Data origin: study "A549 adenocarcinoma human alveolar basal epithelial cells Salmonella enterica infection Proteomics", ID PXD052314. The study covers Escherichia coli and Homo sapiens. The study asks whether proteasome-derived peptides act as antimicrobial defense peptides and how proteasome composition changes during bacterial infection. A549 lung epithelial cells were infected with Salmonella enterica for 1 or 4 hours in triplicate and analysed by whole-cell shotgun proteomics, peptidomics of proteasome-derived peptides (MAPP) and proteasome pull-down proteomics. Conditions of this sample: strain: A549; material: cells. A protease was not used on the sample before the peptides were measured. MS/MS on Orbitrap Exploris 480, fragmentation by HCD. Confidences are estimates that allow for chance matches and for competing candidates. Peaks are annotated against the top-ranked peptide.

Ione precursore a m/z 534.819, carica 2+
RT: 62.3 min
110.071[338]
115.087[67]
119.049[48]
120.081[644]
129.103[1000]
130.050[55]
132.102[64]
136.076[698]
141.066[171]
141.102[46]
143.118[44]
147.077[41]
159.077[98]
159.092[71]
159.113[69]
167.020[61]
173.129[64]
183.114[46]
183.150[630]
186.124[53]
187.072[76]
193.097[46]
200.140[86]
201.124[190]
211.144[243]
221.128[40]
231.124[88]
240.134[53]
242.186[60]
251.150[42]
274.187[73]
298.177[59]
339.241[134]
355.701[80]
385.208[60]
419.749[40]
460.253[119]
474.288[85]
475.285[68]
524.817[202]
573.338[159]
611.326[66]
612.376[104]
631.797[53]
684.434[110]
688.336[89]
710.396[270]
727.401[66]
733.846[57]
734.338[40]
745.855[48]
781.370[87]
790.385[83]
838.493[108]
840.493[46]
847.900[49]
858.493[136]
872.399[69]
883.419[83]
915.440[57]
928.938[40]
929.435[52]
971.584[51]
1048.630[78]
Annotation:
- 132.10: y1+
- 183.15: a2+
- 211.14: b2+
- 298.18: b3+
- 385.21: b4+
- 474.29: y4+
- 684.43: y6+
- 858.49: y8+
- 971.58: y9+
Leading candidate: PLSSPLKVDL (confidence 0.99)
Mods: none | Elemental formula: C49H85N11O15 | Intensity explained: 18% | Protein match: Ganglioside GM2 activator (GM2A, P17900) | Position in protein: 75-84 | Organism: Homo sapiens | Observed mass: 1067.623 Da | Stretches of unproven order: P5-L6, K7-D9